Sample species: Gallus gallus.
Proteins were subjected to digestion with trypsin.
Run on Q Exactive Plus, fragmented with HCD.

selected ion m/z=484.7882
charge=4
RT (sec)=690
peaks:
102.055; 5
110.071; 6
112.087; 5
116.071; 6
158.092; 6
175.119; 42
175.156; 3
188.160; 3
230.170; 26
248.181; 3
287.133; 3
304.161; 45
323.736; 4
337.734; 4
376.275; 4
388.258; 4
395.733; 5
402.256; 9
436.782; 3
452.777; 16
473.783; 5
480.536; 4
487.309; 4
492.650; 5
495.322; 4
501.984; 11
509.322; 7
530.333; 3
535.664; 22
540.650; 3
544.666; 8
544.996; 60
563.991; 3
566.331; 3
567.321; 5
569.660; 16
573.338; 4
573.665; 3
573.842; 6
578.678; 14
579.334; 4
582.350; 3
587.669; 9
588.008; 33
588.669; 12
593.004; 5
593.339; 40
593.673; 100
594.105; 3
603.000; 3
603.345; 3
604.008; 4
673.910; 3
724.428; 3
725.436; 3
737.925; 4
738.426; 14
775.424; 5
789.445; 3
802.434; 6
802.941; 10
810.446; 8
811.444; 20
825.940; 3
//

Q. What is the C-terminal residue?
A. R = arginine.

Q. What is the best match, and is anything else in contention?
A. {"(tmt)-SK(tmt)ETLEK(tmt)EER": "firm"}

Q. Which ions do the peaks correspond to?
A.
- y1, 175.12
- y2, 304.16
- y4^2, 395.73
- y7^2, 567.32
- y9^3, 540.65
- b2^2, 337.73
- b3^2, 402.26
- b4^2, 452.78
- b5^2, 509.32
- b6^2, 573.84
- b7^3, 501.98
- b8^3, 545.00
- b9^3, 588.01
- y1-NH3, 158.09
- y2-NH3, 287.13
- precursor-NH3^4, 480.54
- imm. E, 102.06
- imm. R-NH3, 112.09
- cleaved tag, 230.17